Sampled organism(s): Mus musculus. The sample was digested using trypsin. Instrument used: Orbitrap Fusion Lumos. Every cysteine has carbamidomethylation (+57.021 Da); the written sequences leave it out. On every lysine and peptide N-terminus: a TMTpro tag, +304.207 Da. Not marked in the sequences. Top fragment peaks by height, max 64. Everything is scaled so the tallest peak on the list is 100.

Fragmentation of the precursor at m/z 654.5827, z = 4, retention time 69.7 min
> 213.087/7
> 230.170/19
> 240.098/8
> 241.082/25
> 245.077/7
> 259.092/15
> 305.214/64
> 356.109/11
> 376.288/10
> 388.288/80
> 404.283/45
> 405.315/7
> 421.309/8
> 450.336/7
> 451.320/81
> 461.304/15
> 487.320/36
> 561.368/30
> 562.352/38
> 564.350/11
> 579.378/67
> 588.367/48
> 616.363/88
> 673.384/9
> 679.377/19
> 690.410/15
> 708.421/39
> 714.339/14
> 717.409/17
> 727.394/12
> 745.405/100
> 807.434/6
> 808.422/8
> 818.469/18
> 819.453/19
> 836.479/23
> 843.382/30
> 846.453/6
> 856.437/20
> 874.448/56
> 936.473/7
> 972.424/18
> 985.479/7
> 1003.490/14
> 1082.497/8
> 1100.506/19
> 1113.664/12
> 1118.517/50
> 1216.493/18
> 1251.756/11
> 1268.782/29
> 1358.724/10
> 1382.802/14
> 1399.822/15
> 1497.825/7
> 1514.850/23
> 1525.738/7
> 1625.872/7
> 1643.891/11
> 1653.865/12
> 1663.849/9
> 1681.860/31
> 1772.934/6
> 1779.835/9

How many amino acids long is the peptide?
Number of residues: 13.

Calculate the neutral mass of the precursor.
Multiplying (m/z − 1.00728) by 4 gives a neutral mass of 2614.302 Da.

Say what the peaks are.
241.082 internal EE-H2O; 245.077 internal ED; 259.092 internal EE; 305.214 tag ion; 376.288 a1; 404.283 b1; 451.320 y1; 487.320 b2-H3PO4; 561.368 y2-H2O; 562.352 y2-NH3; 564.350 internal MK; 579.378 y2; 616.363 b3-H3PO4; 679.377 internal DMK; 690.410 y3-H2O; 708.421 y3; 714.339 b3; 745.405 b4-H3PO4; 807.434 internal DMKQ; 808.422 internal EDMK; 818.469 y4-H2O; 819.453 y4-NH3; 836.479 y4; 843.382 b4; 874.448 b5-H3PO4; 972.424 b5; 1003.490 b6-H3PO4; 1118.517 b7-H3PO4; 1216.493 b7; 1251.756 y5-NH3; 1268.782 y5; 1382.802 y6-NH3; 1399.822 y6; 1497.825 y7-NH3; 1514.850 y7; 1625.872 y8-H2O; 1643.891 y8; 1681.860 b9-H3PO4; 1772.934 y9; 1779.835 b9

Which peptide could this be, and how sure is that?
VT(ph)EEEEDMKQEQK (99%)

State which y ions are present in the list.
y1, y2, y3, y4, y5, y6, y7, y8 and y9.